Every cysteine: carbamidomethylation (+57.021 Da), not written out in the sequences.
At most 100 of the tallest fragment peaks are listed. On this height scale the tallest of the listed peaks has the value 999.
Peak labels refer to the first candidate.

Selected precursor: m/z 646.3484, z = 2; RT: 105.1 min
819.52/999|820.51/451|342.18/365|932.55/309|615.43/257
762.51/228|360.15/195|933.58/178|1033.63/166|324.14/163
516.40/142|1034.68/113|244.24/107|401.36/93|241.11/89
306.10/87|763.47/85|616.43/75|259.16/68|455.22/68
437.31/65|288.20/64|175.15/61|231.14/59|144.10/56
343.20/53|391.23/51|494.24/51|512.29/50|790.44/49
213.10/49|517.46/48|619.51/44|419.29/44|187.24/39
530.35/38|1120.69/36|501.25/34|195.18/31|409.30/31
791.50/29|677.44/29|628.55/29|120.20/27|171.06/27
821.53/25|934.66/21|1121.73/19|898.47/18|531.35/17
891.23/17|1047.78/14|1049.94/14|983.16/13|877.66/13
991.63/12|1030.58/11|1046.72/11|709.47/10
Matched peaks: 175.15 = y1 +R | 288.20 = y2 +L | 401.36 = y3 +L | 516.40 = y4 +D | 615.43 = y5 +V | 762.51 = y6 +F | 819.52 = y7 +G | 932.55 = y8 +L | 1033.63 = y9 +T | 1120.69 = y10 +S | 259.16 = b2 +[Acetyl]-ES | 360.15 = b3 +T | 530.35 = b5 +LG | 677.44 = b6 +F | 241.11 = b2-H2O | 342.18 = b3-H2O | 455.22 = b4-H2O | 512.29 = b5-H2O | 144.10 = a1 | 231.14 = a2 | 120.20 = immonium F | 531.35 = b5 M+1 | 616.43 = y5 M+1 | 763.47 = y6 M+1 | 820.51 = y7 M+1 | 933.58 = y8 M+1 | 1034.68 = y9 M+1 | 1121.73 = y10 M+1
Hits:
- [Acetyl]-ESTLGFVDLLR (medium, 80%)
Measured neutral mass: 1290.682 Da

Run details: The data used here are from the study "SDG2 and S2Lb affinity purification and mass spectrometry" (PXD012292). The sample was obtained from Arabidopsis thaliana. Digestion enzyme: trypsin. Mass spectrometer: Orbitrap Fusion. Fragment m/z values are accurate only to about 0.5.